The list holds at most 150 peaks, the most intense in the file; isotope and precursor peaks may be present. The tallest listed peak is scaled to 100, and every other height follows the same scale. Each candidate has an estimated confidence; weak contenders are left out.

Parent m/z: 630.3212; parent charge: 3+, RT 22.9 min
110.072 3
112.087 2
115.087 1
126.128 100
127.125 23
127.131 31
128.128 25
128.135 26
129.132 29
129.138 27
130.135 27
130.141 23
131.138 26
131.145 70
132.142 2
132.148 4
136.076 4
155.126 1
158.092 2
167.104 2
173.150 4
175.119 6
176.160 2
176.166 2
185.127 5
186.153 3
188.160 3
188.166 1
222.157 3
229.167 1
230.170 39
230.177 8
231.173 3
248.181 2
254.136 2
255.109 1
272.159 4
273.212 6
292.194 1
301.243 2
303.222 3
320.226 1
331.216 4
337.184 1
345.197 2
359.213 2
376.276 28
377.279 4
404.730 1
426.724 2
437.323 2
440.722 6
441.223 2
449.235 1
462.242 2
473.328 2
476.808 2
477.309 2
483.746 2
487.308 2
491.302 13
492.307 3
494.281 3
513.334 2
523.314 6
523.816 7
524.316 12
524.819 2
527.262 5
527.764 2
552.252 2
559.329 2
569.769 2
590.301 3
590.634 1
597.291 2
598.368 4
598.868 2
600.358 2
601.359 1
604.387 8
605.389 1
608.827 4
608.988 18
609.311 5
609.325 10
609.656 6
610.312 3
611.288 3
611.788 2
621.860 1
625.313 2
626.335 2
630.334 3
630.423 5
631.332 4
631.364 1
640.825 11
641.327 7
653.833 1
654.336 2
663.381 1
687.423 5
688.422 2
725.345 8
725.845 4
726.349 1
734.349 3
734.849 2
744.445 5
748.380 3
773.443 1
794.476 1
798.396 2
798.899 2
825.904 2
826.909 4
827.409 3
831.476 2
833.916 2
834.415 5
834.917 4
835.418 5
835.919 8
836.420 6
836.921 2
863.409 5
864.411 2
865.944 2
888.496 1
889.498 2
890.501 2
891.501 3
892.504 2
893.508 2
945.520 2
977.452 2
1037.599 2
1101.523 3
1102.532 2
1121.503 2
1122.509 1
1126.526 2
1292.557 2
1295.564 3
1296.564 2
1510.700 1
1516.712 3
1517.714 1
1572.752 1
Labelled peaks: 112.087 immonium R-NH3, 126.128 tag reporter, 127.125 tag reporter, 127.131 tag reporter, 128.128 tag reporter, 128.135 tag reporter, 129.132 tag reporter, 129.138 tag reporter, 130.135 tag reporter, 130.141 tag reporter, 131.138 tag reporter, 131.145 tag reporter, 132.142 tag reporter M+1, 132.148 tag reporter M+1, 136.076 immonium Y, 230.170 cleaved tag, 231.173 cleaved tag M+1, 303.222 a1, 331.216 b1, 376.276 y1, 377.279 y1 M+1, 404.730 y5++, 440.722 b5++, 441.223 b5++ M+1, 491.302 y2, 492.307 y2 M+1, 494.281 b2, 569.769 b8++, 604.387 y3, 605.389 y3 M+1, 608.827 y9-CH4SO++, 608.988 precursor-CH4SO+++, 609.311 b3, 609.325 precursor-CH4SO+++ M+1, 609.656 precursor-CH4SO+++ M+2, 610.312 b3 M+1, 640.825 y9++, 641.327 y9++ M+1, 687.423 y4-CH4SO, 688.422 y4-CH4SO M+1, 744.445 y5-CH4SO, 748.380 b4-NH3, 831.476 y6-CH4SO, 863.409 b5-NH3, 864.411 b5-NH3 M+1, 945.520 y7-CH4SO, 977.452 b6-NH3, 1121.503 b8-NH3, 1122.509 b8-NH3 M+1
Likeliest peptide: (tmt)-TYDRDNSGM(ox)IDK(tmt) - near certain, 99%
Modifications: a TMT 6/10/11-plex tag on the N-terminus, oxidation on M9 and a TMT 6/10/11-plex tag on K12
Chemical formula: C73[13C]8H131N19[15N]2O28S
Calculated monoisotopic mass: 1887.9402 Da
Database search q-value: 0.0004
From protein: Programmed cell death protein 6 (PDCD6, O75340)
Position in protein: 101-112
Organism: Homo sapiens
Observed mass: 1887.942 Da

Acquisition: Organism: Homo sapiens. Experimental condition: run type: fraction series; material: cells; fraction: 2. The digesting enzyme was trypsin. Fragmentation by HCD; spectra measured on Q Exactive HF.